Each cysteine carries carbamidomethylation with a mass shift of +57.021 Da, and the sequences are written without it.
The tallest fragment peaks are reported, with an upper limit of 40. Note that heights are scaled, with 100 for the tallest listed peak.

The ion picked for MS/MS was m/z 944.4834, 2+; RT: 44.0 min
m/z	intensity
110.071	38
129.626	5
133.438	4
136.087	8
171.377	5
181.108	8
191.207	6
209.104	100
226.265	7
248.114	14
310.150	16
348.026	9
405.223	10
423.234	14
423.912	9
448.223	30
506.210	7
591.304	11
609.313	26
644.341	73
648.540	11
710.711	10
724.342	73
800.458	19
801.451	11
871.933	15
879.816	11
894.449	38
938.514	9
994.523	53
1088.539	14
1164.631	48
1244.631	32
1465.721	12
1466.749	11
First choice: HATLWDAVGHRPVWDK
Estimated confidence: 99%
Elemental formula: C87H126N26O22; Matched intensity: 77%; Backbone bonds with an ion: 9 of 15; Source protein: Echinoderm microtubule-associated protein-like 1 (EML1, O00423); Protein positions: 566-581; Neutral mass: 1886.952 Da; Stretches of unproven order: H1-A2, A7-V8, G9-H10, P12-V13, W14-K16
Fragment ions: {"y3": 448.22, "y5": 644.34, "y8": 994.52, "y10": 1164.63, "y12": 1465.72, "b2": 209.10, "b3": 310.15, "b4": 423.23, "b5": 609.31, "b6": 724.34, "b8": 894.45, "b10": 1088.54, "b11": 1244.63, "b4-H2O": 405.22, "b5-H2O": 591.30, "a2": 181.11, "immonium H": 110.07}

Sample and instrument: The sample comes from Homo sapiens. The peptides come from proteins digested with trypsin. The experiment used HCD for fragmentation.